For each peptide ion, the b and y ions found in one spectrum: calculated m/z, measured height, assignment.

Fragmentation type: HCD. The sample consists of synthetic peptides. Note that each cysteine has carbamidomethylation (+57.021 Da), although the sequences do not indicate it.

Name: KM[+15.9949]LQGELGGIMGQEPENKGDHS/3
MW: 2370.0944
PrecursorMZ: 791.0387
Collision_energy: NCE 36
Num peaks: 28
106.050 4 y1
195.114 9 b3 2+
243.109 29 y2
276.138 10 b2
329.151 4 y6 2+
389.222 6 b3
415.157 18 y4
437.229 4 b8 2+
442.199 41 y8 2+
465.739 7 b9 2+
517.280 5 b4
522.281 5 b10 2+
543.252 22 y5
574.302 6 b5
599.260 10 y11 2+
657.295 30 y6
664.780 8 y12 2+
703.344 19 b6
778.344 21 y15 2+
786.338 12 y7
816.428 10 b7
873.450 5 b8
883.390 100 y8
930.471 45 b9
1012.433 13 y9
1043.555 29 b10
1174.596 4 b11
1197.513 16 y11

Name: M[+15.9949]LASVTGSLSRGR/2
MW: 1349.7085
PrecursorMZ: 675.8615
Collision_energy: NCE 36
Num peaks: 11
175.119 92 y1
232.140 29 y2
261.127 100 b2
332.164 77 b3
417.233 43 y8 2+
510.283 43 y10 2+
545.802 51 y11 2+
602.344 79 y12 2+
833.459 91 y8
1019.559 32 y10
1090.596 26 y11

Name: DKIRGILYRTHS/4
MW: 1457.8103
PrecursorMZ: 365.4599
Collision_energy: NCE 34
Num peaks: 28
106.050 63 y1
243.109 11 y2
244.129 5 b2
257.161 4 b4 2+
285.672 2 b5 2+
332.164 3 y5 2+
342.214 6 b6 2+
344.156 7 y3
357.213 6 b3
368.209 17 y9 3+
372.561 5 b9 3+
388.706 14 y6 2+
398.756 1 b7 2+
405.903 100 y10 3+
406.244 70 b10 3+
448.602 9 y11 3+
451.930 12 b11 3+
500.258 11 y4
551.809 4 y9 2+
558.338 4 b9 2+
570.336 3 b5
608.352 7 y10 2+
608.862 4 b10 2+
663.321 19 y5
683.420 5 b6
776.405 8 y6
796.504 2 b7
946.510 2 y8

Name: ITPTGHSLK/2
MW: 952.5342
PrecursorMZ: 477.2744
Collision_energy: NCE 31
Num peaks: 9
147.113 100 y1
215.139 6 b2
260.197 26 y2
304.164 11 b6 2+
347.229 6 y3
347.680 7 b7 2+
607.320 9 b6
694.352 72 b7
807.436 53 b8

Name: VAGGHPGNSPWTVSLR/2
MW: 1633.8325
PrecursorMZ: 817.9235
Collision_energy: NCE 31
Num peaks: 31
171.113 1 b2
175.119 5 y1
228.134 1 b3
285.156 1 b4
288.203 1 y2
375.235 4 y3
422.215 37 b5
474.303 2 y4
519.267 1 b6
575.351 3 y5
576.289 1 b7
581.275 1 b12 2+
607.320 8 y11 2+
675.849 4 y12 2+
690.332 3 b8
704.360 1 y13 2+
732.871 7 y14 2+
761.430 1 y6
768.389 7 y15 2+
777.364 3 b9
858.483 11 y7
945.515 6 y8
1059.558 4 y9
1116.580 10 y10
1161.544 1 b12
1213.632 100 y11
1260.612 1 b13
1350.691 1 y12
1407.713 1 y13
1460.728 1 b15
1464.734 1 y14

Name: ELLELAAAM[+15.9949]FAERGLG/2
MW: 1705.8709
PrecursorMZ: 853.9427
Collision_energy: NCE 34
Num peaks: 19
243.134 100 b2
356.218 37 b3
402.246 15 y4
485.261 22 b4
531.289 10 y5
598.345 5 b5
602.326 12 y6
669.382 4 b6
740.419 3 b7
749.394 16 y7
811.456 2 b8
896.429 13 y8
967.467 22 y9
1038.504 31 y10
1109.541 33 y11
1222.625 14 y12
1351.667 10 y13
1464.752 3 y14
1518.762 1 b14

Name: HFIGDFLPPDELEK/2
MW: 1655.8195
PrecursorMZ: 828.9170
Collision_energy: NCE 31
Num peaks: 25
147.113 7 y1
276.155 6 y2
285.135 72 b2
389.239 4 y3
398.219 15 b3
455.240 3 b4
518.282 9 y4
570.267 13 b5
633.309 2 y5
691.343 1 b12 2+
717.336 13 b6
730.362 8 y6
827.415 100 y7
830.420 40 b7
927.472 2 b8
940.499 9 y8
1087.567 8 y9
1139.552 2 b10
1202.594 3 y10
1259.615 17 y11
1268.595 4 b11
1372.699 22 y12
1381.679 2 b12
1510.721 2 b13
1519.768 4 y13

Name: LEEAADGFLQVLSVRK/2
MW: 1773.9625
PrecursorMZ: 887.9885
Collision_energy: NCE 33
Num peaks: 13
147.113 81 y1
243.134 100 b2
372.177 59 b3
443.214 24 b4
489.314 51 y4
701.467 39 y6
829.525 60 y7
942.609 38 y8
1146.699 47 y10
1173.579 29 b11
1261.726 69 y11
1332.763 66 y12
1532.843 28 y14

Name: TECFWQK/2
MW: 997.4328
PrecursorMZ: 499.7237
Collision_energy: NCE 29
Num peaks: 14
147.113 14 y1
231.098 41 b2
275.171 15 y2
304.663 1 y4 2+
384.679 8 y5 2+
391.128 8 b3
449.200 1 y6 2+
461.251 27 y3
538.197 2 b4
608.319 26 y4
724.276 2 b5
768.350 100 y5
852.334 1 b6
897.392 15 y6

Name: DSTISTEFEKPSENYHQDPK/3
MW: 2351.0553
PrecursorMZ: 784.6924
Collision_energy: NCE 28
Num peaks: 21
147.113 7 y1
203.066 4 b2
244.166 100 y2
304.114 18 b3
359.193 2 y3
394.190 2 y6 2+
417.198 7 b4
487.251 2 y4
504.230 2 b5
607.775 3 y10 2+
624.310 3 y5
671.823 8 y11 2+
809.878 11 y13 2+
874.400 9 y14 2+
924.924 16 y15 2+
968.440 72 y16 2+
997.442 5 b17 2+
1024.982 12 y17 2+
1054.956 36 b18 2+
1075.505 8 y18 2+
1214.544 14 y10

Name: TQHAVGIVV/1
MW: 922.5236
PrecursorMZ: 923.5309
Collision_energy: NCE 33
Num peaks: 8
230.114 5 b2
367.172 98 b3
438.210 100 b4
537.278 41 b5
594.299 53 b6
694.425 10 y7
707.383 32 b7
806.452 9 b8

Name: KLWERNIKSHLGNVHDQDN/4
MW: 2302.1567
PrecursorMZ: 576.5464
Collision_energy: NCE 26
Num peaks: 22
133.061 59 y1
242.186 5 b2
248.088 13 y2
431.579 8 b10 3+
469.274 30 b11 3+
488.281 5 b12 3+
506.228 7 y9 2+
526.295 6 b13 3+
582.959 5 y15 3+
605.004 10 b15 3+
625.973 5 y16 3+
628.232 4 y5
643.346 26 b16 3+
646.865 21 b10 2+
682.321 24 y12 2+
686.033 34 b17 3+
688.000 33 y17 3+
724.375 100 b18 3+
725.695 50 y18 3+
838.473 8 b14 2+
841.344 5 y7
898.365 10 y8